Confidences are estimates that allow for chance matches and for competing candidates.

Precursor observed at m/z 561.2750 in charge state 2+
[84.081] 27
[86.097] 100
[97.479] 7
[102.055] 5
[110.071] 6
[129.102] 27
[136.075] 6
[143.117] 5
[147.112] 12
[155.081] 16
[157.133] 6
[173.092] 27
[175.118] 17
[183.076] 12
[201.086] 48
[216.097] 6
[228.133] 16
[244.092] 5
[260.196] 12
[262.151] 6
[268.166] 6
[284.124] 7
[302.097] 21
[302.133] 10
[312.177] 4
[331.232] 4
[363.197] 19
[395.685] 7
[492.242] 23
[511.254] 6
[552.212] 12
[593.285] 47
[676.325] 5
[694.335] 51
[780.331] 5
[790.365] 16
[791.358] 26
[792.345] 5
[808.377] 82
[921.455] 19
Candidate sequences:
1) EALNTTETSR, probability 0.99
Mods: none
Calculated mass: 1120.5360 Da
Precursor mass error: -0.5 ppm
Bonds covered: 8 of 9
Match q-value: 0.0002
Protein's organism: Saccharomyces cerevisiae
Observed mass: 1120.535 Da
Peak annotations:
imm(L/I) 86.097
a1 102.055
a2 173.092
y1 175.118
b2-H2O 183.076
b2 201.086
internal-NT 216.097
internal-LN 228.133
y2 262.151
y3 363.197
y7-H2O++ 395.685
y4 492.242
b5-H2O 511.254
y5 593.285
y6-H2O 676.325
y6 694.335
y7-H2O 790.365
y7-NH3 791.358
y7 808.377
y8 921.455

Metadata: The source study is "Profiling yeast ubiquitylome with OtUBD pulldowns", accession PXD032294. Origin (species): Saccharomyces cerevisiae. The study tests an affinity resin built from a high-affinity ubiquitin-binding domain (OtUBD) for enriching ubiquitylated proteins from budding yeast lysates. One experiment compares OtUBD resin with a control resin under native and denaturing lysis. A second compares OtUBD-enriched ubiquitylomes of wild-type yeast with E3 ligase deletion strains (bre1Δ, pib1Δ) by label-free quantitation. The sample: material: whole cell lysate, affinity pulldown eluate; medium: YPD; time: mid-exponential phase. enzyme=trypsin. Acquisition was done on Q Exactive.